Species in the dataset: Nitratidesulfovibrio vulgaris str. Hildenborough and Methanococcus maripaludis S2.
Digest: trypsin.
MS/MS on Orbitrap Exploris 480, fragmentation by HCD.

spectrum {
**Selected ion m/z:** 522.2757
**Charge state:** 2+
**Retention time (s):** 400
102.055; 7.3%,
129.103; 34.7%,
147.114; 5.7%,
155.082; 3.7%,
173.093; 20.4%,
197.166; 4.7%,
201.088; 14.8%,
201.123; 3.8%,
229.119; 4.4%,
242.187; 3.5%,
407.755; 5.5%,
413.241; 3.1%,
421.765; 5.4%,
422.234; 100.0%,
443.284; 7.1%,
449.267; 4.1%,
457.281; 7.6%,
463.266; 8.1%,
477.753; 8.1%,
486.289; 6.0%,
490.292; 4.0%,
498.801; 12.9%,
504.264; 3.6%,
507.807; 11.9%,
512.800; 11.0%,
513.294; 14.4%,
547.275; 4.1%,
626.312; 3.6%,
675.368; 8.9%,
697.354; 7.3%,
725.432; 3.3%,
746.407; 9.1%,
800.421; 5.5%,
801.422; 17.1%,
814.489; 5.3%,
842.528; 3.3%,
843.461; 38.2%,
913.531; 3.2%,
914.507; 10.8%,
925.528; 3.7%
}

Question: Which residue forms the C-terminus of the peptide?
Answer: K, lysine.

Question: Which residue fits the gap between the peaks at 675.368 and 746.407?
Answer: A difference of 71.039 is observed; it matches alanine (A), residue mass 71.037.

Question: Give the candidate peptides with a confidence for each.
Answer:
1. AEPAKEEAAK [0.99]

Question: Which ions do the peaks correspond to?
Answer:
ion	m/z
y8++	422.234
y8+	843.461
y1-H2O+	129.103
a2+	173.093
b2+	201.088
y7+	746.407
y6+	675.368
y9-H2O++	477.753
immonium E	102.055
y1+	147.114
y5+	547.275
y2-NH3+	201.123
b6+	626.312

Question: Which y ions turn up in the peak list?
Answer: y1, y5, y6, y7 and y8.

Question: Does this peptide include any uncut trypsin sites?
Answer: Yes, 1; the enzyme did not cut after K5.

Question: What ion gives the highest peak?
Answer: Ion y8++ is the peak at m/z 422.234: the last 8 residues (PAKEEAAK), charge 2+.

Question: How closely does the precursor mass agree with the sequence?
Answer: The theoretical m/z is 522.2720, which gives an error of +7.0 ppm.